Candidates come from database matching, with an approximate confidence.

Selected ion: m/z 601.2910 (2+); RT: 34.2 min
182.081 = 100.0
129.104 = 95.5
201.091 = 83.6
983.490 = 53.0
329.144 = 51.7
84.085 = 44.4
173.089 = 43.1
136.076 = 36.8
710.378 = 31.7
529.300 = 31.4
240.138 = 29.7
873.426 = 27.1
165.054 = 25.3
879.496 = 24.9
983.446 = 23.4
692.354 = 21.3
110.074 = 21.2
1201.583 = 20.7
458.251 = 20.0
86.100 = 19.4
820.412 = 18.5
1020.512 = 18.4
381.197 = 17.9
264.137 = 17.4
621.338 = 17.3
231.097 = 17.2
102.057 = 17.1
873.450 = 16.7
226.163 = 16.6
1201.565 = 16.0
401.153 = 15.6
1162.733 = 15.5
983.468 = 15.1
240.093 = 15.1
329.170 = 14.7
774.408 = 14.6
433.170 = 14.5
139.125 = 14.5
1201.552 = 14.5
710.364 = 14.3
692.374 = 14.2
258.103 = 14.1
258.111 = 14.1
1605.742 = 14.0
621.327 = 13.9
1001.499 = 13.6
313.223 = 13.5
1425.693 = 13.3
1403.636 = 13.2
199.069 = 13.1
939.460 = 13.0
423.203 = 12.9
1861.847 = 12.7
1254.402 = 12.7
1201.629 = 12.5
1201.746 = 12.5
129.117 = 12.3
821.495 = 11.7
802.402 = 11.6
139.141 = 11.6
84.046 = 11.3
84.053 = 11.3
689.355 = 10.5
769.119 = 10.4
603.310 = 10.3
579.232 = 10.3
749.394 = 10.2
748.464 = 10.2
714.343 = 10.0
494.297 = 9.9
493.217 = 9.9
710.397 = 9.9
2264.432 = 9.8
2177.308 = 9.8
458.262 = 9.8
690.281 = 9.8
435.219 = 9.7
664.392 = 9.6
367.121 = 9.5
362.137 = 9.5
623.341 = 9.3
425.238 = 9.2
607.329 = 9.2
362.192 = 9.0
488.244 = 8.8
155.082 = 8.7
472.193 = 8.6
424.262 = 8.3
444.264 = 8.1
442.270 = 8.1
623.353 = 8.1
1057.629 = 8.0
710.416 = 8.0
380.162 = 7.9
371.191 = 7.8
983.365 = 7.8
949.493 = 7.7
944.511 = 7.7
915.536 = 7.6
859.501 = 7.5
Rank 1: AEQYSEKLAY
Est. probability: 99%
Modified residues: none | Calculated monoisotopic mass: 1200.5663 Da | Precursor mass error: +1.0 ppm | Explained intensity: 31% | Backbone bonds with an ion: 6 of 9 | From protein: UDP-N-acetylglucosamine--peptide N-acetylglucosaminyltransferase 110 kDa subunit (OGT, O15294) | Protein's organism: Homo sapiens | Measured neutral mass: 1200.567 Da
Annotation: 182.081 is y1, 494.297 is y4, 623.341 is y5, 710.378 is y6, 873.426 is y7, 1001.499 is y8, 201.091 is b2, 329.144 is b3, 579.232 is b5, 1020.512 is b9, 692.354 is y6-H2O, 983.490 is y8-H2O, 690.281 is b6-H2O, 173.089 is a2, 313.223 is int KLA, 458.262 is int SEKL, 136.076 is immonium Y

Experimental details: The sample is from Homo sapiens. Sample conditions: strain: LCL 721.220; material: B-lymphoblast cell line; genotype: HLA-B*44:02 with tapasin; extract: MHC class I immunoaffinity purified peptides, acid eluted; fraction: 1. Which protease was used? None; the peptides were measured undigested. Which instrument? TripleTOF 5600.